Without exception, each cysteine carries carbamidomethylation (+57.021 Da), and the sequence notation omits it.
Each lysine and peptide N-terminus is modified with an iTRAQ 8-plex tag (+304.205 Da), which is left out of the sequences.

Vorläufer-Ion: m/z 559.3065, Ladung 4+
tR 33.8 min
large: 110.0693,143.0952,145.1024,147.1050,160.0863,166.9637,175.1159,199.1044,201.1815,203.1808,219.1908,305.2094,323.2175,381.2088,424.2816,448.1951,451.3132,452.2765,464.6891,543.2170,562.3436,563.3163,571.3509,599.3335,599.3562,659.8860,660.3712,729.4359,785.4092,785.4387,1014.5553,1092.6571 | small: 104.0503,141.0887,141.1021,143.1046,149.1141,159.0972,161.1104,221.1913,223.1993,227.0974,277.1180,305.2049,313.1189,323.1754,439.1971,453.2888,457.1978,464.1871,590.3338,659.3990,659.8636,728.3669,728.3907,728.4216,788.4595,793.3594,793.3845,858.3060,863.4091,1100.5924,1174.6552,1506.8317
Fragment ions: 104.05 (imm(M)) | 175.12 (y1) | 424.28 (a1) | 452.28 (b1) | 563.32 (y5) | 571.35 (a2) | 599.36 (b2) | 659.40 (int. PEK) | 659.89 (y9²⁺) | 660.37 (y6) | 728.39 (b3) | 785.41 (b4) | 1092.66 (y7) | 1506.83 (y11)
Peptide: FFEGMPEKPSTTVR (confidence 99%)
PTMs: only the fixed ones
Formula: C87[13C]14H160N24[15N]2O28S
Precursor mass error: -2.6 ppm
Explained intensity: 35%
Precursor neutral mass: 2233.197 Da
Residues the ladder does not order: P6-E7, S10-V13

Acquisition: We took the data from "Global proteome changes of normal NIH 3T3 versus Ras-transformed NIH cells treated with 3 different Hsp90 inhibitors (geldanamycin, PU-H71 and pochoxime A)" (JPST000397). This sample is of Mus musculus origin. The peptides result from digestion with trypsin. Instrument of acquisition: TripleTOF 5600.